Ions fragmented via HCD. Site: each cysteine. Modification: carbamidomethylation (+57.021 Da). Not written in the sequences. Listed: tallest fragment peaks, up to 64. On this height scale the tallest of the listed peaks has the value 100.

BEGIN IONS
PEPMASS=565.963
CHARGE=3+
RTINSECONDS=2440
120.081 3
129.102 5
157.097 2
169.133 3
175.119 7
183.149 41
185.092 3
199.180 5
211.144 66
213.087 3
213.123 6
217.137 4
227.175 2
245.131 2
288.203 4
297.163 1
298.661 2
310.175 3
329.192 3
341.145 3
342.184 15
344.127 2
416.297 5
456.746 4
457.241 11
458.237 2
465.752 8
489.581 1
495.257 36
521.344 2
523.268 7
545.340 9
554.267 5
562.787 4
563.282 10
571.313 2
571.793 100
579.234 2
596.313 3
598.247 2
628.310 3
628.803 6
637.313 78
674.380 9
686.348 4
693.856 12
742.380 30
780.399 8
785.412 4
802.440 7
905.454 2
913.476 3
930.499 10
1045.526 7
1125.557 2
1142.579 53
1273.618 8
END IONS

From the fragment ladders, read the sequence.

Precursor m/z 565.963 at 3+ works out to 1694.867 Da neutral mass.

y ions: C-terminus first, starting mass water plus a proton (19.018):
y1 175.119: +156.101 = R
y2 288.203: +113.084 = L/I
y3 416.297: +128.094 = K
y4 545.340: +129.043 = E
y5 674.380: +129.040 = E
y6 802.440: +128.060 = Q
y7 930.499: +128.059 = Q
y8 1045.526: +115.027 = D
y9 1142.579: +97.053 = P
y10 1273.618: +131.039 = M
From the last y ion up to MH+: 422.26 = residues not identified by this step

b-ion ladder, read starting at the N-terminus, from a single proton (1.007):
b ion 213.123: +212.116 = residues not identified by this step
b ion 310.175: +97.052 = P

b 310.175 plus y 1273.618 differs from the neutral mass plus two protons by 113.09 = L/I

So far the sequence reads <212.116>PLMPDQQEEKLR, with masses in place of the unread parts. Each L may be isoleucine.

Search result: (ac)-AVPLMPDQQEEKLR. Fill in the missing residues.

212.116: (ac)-AV, 212.116 by calculation
Peptide mass: 1694.866 Da (calculated).

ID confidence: almost certain, 99%
Labelled peaks:
y1+: 175.119
internal PL-CO: 183.149
internal PD-CO: 185.092
internal PL: 211.144
internal PD: 213.087
b2+: 213.123
internal LM-CO: 217.137
internal LM: 245.131
y2+: 288.203
b3+: 310.175
internal PDQ: 341.145
internal PLM: 342.184
internal MPD: 344.127
y3+: 416.297
y7-H2O++: 456.746
y7-NH3++: 457.241
y7++: 465.752
y12+++: 495.257
y8++: 523.268
y4+: 545.340
internal PLMPD: 554.267
y9-H2O++: 562.787
y9-NH3++: 563.282
y9++: 571.793
internal PDQQE: 598.247
y10-H2O++: 628.310
y10-NH3++: 628.803
y10++: 637.313
y5+: 674.380
y11++: 693.856
y12++: 742.380
y6-NH3+: 785.412
y6+: 802.440
y7-NH3+: 913.476
y7+: 930.499
y8+: 1045.526
y9-NH3+: 1125.557
y9+: 1142.579
y10+: 1273.618